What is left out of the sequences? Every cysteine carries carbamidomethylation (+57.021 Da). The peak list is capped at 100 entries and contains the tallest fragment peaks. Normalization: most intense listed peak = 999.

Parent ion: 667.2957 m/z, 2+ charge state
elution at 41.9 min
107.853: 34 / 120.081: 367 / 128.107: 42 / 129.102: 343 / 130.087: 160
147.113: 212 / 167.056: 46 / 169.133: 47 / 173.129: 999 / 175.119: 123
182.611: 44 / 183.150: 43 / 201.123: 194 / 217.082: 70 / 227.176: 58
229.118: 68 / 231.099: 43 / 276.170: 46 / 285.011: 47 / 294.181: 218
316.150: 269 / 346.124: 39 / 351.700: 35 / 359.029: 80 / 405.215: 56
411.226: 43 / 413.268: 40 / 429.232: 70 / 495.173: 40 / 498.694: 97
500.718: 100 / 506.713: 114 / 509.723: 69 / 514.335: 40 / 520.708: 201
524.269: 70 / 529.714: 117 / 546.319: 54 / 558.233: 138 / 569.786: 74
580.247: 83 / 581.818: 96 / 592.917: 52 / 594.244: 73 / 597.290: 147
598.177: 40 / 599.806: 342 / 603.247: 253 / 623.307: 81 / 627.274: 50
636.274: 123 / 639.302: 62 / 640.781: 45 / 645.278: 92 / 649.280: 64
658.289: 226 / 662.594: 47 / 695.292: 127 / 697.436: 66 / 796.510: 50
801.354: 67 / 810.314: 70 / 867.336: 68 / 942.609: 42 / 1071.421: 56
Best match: SIDLLDDTEFK, carrying a calcium ion in place of two protons (+37.947 Da) at an undetermined site (confidence 0.90)
Source protein: Apolipoprotein A-I (APOA1, B5XBH3)
Location: 50-60
Neutral mass: 1332.577 Da
Identified fragments: 147.11 is y1+, 294.18 is y2+, 524.27 is y4+, 639.30 is y5+, 509.72 is y8++, 201.12 is b2+, 316.15 is b3+, 429.23 is b4+, 695.29 is b6+, 810.31 is b7+, 129.10 is y1-H2O+, 130.09 is y1-NH3+, 276.17 is y2-H2O+, 405.22 is y3-H2O+, 500.72 is y8-H2O++, 558.23 is y9-H2O++, 411.23 is b4-H2O+, 173.13 is a2+, 658.29 is parent-H2O++, 217.08 is internal-DT, 227.18 is internal-LL, 229.12 is internal-ID, 231.10 is internal-TE, 346.12 is internal-DTE, 495.17 is internal-DLLD(ca), 120.08 is imm F

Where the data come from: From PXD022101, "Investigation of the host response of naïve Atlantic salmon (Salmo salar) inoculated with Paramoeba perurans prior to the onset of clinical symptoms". Material from Salmo salar was analysed. Proteolytic enzyme: trypsin. Spectra were recorded on Q Exactive using HCD fragmentation.